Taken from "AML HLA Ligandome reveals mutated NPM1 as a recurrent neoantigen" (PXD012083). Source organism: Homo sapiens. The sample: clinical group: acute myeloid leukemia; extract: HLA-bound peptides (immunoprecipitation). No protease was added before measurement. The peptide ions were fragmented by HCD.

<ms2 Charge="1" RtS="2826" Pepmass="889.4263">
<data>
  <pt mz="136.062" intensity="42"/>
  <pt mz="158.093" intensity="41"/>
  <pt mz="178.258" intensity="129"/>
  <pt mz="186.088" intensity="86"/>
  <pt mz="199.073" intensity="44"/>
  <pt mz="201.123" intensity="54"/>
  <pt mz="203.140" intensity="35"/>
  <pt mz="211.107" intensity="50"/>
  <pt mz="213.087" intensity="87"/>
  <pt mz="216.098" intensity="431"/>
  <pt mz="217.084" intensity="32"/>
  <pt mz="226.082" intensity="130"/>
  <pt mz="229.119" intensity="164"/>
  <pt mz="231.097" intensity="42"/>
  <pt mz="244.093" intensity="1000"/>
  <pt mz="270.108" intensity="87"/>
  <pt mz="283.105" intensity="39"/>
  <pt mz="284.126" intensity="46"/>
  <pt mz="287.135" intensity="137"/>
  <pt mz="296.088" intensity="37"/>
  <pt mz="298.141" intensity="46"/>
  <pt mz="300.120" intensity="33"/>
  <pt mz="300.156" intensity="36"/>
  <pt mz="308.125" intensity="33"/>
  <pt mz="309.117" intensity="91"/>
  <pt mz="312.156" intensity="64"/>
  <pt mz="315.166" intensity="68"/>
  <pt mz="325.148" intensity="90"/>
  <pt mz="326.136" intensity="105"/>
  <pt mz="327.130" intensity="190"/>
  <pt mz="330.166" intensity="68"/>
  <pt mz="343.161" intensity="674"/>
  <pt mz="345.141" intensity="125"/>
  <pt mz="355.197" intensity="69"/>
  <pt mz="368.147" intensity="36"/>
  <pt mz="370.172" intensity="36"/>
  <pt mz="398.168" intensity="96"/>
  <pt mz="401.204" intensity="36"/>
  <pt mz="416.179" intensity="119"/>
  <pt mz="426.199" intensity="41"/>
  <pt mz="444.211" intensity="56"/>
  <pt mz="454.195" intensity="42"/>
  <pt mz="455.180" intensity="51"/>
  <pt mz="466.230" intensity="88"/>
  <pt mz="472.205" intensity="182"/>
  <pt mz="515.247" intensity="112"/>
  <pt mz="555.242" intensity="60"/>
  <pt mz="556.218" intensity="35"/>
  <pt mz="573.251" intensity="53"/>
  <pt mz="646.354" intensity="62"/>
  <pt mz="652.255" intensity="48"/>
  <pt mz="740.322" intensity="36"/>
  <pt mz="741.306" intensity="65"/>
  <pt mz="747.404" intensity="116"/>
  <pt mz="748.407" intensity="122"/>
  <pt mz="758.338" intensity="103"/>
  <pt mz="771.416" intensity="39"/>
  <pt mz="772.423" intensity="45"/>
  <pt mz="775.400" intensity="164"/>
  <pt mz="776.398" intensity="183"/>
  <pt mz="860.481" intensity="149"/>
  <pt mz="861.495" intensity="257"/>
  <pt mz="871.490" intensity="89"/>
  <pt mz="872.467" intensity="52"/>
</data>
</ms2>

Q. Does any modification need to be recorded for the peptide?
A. No, nothing to report.

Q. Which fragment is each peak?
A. 158.093 is int(NA-CO); 186.088 is int(NA); 201.123 is int(EV-CO); 203.140 is y2; 211.107 is int(EV-H2O); 213.087 is int(ET-H2O); 216.098 is a2; 229.119 is int(EV); 231.097 is int(ET); 244.093 is b2; 287.135 is int(TNA); 312.156 is int(VET-H2O); 315.166 is a3; 327.130 is int(ETN-H2O); 330.166 is int(VET); 343.161 is b3; 345.141 is int(ETN); 401.204 is y4-NH3; 416.179 is int(ETNA); 444.211 is a4; 454.195 is b4-H2O; 455.180 is b4-NH3; 472.205 is b4; 555.242 is b5-H2O; 573.251 is b5; 740.322 is b7-H2O; 741.306 is b7-NH3; 758.338 is b7

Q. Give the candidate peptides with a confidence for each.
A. NEVETNAL - 0.99

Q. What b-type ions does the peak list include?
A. b2, b3, b4, b5 and b7.

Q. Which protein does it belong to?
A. Claspin (CLSPN, Q9HAW4), residues 373 to 380.

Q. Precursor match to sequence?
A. Referenced to the computed m/z of 889.4262, the error is +0.2 ppm.

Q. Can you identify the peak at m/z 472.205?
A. m/z 472.205 represents b4, namely the first 4 residues (NEVE), charge 1+.